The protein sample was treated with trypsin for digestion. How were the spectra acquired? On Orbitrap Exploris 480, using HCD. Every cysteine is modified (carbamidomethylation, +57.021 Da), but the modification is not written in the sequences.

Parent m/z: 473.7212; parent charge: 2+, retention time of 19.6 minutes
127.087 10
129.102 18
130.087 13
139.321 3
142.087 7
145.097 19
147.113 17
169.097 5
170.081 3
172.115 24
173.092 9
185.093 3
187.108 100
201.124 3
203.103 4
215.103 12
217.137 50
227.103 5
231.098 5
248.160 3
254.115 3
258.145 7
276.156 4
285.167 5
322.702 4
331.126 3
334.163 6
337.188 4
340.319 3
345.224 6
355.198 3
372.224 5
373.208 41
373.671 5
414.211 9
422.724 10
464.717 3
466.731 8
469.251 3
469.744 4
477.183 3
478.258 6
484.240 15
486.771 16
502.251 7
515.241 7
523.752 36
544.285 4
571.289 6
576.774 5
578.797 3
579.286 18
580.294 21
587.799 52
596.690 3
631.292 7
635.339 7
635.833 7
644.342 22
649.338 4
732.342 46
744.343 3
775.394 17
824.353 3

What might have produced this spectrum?
* DVTEEPEK (confidence 99%)

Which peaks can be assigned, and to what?
147.113 y1, 276.156 y2, 373.208 y3, 502.251 y4, 631.292 y5, 732.342 y6, 215.103 b2, 129.102 y1-H2O, 130.087 y1-NH3, 258.145 y2-H2O, 355.198 y3-H2O, 484.240 y4-H2O, 187.108 a2, 464.717 precursor-H2O^2